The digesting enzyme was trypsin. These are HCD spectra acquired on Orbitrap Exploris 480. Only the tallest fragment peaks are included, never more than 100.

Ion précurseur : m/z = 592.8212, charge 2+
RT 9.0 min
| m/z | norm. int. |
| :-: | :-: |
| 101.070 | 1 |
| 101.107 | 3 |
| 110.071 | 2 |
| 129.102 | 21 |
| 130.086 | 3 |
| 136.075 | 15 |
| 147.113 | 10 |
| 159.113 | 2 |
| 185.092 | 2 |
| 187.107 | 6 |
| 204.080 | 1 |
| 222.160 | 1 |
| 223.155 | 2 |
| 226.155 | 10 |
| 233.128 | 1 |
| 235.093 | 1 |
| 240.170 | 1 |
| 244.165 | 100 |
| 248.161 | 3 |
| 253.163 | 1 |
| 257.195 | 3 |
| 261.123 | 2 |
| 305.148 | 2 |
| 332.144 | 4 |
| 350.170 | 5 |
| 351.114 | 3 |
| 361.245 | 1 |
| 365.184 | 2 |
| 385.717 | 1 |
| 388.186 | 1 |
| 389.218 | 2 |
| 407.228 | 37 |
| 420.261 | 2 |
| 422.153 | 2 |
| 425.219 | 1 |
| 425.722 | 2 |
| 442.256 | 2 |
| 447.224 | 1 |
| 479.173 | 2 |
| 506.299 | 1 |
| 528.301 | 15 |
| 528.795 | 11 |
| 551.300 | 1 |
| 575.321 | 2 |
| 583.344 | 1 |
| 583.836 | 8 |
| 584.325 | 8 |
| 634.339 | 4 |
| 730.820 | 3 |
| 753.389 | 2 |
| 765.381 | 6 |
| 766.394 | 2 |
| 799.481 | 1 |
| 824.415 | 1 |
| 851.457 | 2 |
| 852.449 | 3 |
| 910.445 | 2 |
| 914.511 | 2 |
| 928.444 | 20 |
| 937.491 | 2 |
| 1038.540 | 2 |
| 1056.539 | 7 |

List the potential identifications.
KKYMGSELTK (0.99)

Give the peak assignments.
101.107 = a1, 129.102 = y1-H2O, 130.086 = y1-NH3, 136.075 = imm. Y, 147.113 = y1, 240.170 = b2-NH3, 248.161 = y2, 257.195 = b2, 361.245 = y3, 420.261 = b3, 551.300 = b4, 634.339 = y6, 765.381 = y7, 928.444 = y8, 1056.539 = y9

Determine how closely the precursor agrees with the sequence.
The error is +0.6 ppm, given a calculated m/z of 592.8208.